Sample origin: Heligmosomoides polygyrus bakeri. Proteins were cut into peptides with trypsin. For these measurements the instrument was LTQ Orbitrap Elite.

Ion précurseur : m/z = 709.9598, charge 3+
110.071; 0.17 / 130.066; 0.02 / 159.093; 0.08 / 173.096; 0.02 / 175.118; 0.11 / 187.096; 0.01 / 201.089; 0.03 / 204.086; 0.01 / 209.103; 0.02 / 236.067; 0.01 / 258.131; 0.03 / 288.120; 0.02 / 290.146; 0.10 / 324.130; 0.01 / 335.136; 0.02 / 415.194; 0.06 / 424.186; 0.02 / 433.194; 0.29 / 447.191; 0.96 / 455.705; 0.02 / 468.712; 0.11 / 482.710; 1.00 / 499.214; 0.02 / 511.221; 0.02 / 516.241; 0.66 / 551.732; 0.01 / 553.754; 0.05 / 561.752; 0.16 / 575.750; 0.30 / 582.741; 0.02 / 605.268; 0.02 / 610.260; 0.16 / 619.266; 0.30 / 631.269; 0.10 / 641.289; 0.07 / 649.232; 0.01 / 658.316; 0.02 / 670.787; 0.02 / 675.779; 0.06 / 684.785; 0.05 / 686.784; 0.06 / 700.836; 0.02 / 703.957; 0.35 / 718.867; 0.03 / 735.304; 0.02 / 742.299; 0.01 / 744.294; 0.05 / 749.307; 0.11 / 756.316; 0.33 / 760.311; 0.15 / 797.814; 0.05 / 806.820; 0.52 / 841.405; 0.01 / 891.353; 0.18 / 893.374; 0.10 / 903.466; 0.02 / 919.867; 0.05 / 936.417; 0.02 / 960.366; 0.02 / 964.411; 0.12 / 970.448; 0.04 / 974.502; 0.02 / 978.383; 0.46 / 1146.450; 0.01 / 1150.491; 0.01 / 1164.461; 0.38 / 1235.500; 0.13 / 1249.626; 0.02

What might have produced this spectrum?
REEPEDHAWSMEDPEDR, 99%

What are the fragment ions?
| m/z | ion |
|---|---|
| 482.710 | b8^2 |
| 447.191 | b7^2 |
| 516.241 | y4 |
| 806.820 | b13^2 |
| 978.383 | y8 |
| 1164.461 | y9 |
| 703.957 | prec-H2O^3 |
| 756.316 | b6 |
| 619.266 | b10^2 |
| 575.750 | b9^2 |
| 891.353 | y7 |
| 110.071 | imm H |
| 610.260 | b10-H2O^2 |
| 760.311 | y6 |
| 1235.500 | y10 |
| 964.411 | b8 |
| 175.118 | y1 |
| 749.307 | b12^2 |
| 290.146 | y2 |
| 893.374 | b7 |
| 631.269 | y5 |
| 159.093 | imm W |
| 641.289 | b5 |
| 415.194 | b3 |
| 675.779 | b11-H2O^2 |
| 686.784 | y11^2 |
| 684.785 | b11^2 |
| 744.294 | y12^2 |
| 797.814 | b13-H2O^2 |
| 919.867 | b15^2 |
| 582.741 | y9^2 |
| 960.366 | y8-H2O |
| 499.214 | y4-NH3 |
| 936.417 | a8 |
| 209.103 | internal HA |
| 1146.450 | y9-H2O |
| 1150.491 | b9 |
| 324.130 | internal DHA |
| 742.299 | y6-H2O |